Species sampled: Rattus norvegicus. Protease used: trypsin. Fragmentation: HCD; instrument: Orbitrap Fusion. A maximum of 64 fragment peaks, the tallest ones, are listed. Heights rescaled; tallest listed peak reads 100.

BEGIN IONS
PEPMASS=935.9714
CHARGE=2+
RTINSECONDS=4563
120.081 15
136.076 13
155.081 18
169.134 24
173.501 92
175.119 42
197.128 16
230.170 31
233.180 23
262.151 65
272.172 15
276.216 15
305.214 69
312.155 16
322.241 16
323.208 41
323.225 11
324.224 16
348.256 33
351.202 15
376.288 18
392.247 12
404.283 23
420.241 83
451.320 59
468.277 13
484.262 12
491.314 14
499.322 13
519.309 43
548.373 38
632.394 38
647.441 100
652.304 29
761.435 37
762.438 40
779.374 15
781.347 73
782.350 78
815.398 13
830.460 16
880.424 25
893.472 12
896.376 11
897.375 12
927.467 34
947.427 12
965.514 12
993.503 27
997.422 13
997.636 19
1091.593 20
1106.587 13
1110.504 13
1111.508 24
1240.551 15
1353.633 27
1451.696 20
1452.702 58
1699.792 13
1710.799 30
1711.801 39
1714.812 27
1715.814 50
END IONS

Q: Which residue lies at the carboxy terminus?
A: R, that is, arginine.

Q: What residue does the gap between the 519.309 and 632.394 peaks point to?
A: Here the gap is 113.085, a match for leucine or isoleucine (L/I) with its residue mass of 113.084.

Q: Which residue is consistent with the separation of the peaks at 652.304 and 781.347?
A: The gap comes to 129.043. The residue that fits is glutamate (E), residue mass 129.043.

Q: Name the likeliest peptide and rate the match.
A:
1. (+304.21)-DVLELTDENFESR, 0.99

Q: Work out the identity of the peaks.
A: b1 420.241 | y6 781.347 | tag ion 305.214 | y2 262.151 | b2 519.309 | y1 175.119 | b3 632.394 | b4 761.435 | y5 652.304 | y12 1451.696 | immonium F 120.081 | a2 491.314 | y8 997.422 | y9 1110.504 | y7+i 897.375 | a1 392.247 | y7 896.376

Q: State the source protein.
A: Protein disulfide-isomerase A3 (Pdia3, P11598), residues 26 to 38 (not unique: other genes encoding it, 1).

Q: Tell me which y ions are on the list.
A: y1, y2, y5, y6, y7, y8, y9 and y12.

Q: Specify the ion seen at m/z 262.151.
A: At m/z 262.151: y2, corresponding to the last 2 residues (SR), charge 1+.